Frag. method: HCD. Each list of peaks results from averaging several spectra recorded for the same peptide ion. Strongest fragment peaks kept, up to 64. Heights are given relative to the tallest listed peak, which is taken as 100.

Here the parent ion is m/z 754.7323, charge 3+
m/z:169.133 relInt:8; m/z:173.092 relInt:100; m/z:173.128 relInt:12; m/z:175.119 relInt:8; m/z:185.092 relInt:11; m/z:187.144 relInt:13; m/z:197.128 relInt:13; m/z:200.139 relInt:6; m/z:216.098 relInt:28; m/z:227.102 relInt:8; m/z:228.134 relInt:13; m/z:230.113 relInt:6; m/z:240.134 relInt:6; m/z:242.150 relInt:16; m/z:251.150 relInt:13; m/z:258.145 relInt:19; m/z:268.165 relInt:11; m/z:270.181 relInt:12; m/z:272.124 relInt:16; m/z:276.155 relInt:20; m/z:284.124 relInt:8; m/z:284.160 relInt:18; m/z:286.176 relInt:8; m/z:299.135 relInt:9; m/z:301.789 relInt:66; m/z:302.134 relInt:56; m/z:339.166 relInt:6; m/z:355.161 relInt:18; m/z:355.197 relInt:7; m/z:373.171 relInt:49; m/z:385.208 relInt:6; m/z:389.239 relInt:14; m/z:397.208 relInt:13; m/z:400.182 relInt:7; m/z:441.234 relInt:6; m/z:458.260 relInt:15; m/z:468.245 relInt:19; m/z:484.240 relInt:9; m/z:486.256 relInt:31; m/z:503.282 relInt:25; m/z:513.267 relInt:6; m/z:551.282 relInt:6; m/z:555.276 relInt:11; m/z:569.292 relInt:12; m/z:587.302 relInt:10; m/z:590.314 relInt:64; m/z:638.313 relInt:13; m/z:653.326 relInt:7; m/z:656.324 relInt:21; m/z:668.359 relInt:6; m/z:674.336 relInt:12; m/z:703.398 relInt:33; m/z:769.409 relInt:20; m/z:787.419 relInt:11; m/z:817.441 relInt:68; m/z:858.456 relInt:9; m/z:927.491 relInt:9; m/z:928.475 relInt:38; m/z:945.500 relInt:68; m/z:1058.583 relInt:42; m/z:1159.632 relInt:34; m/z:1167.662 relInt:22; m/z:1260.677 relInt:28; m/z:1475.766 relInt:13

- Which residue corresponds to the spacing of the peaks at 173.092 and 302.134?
  Measured gap 129.042 versus residue mass 129.043: a match to glutamate (E).

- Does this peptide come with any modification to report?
  No modifications to list.

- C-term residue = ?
  That is lysine (K).

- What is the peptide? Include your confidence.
  TAEALTSISQTTLQNLSNLEK
Reliability: 99%

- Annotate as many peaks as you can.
  276.16 -> y2; 389.24 -> y3; 503.28 -> y4; 590.31 -> y5; 703.40 -> y6; 817.44 -> y7; 945.50 -> y8; 1058.58 -> y9; 1159.63 -> y10; 1260.68 -> y11; 1475.77 -> y13; 173.09 -> b2; 302.13 -> b3; 373.17 -> b4; 486.26 -> b5; 587.30 -> b6; 674.34 -> b7; 787.42 -> b8; 258.15 -> y2-H2O; 927.49 -> y8-H2O; 928.48 -> y8-NH3; 284.12 -> b3-H2O; 355.16 -> b4-H2O; 468.25 -> b5-H2O; 569.29 -> b6-H2O; 656.32 -> b7-H2O; 769.41 -> b8-H2O; 458.26 -> a5; 200.14 -> int. NL-CO; 216.10 -> int. SQ; 228.13 -> int. NL; 230.11 -> int. QT; 242.15 -> int. LQ; 268.17 -> int. ALT-H2O; 272.12 -> int. AEA; 286.18 -> int. ALT; 385.21 -> int. AEAL

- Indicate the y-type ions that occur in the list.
  y2, y3, y4, y5, y6, y7, y8, y9, y10, y11 and y13.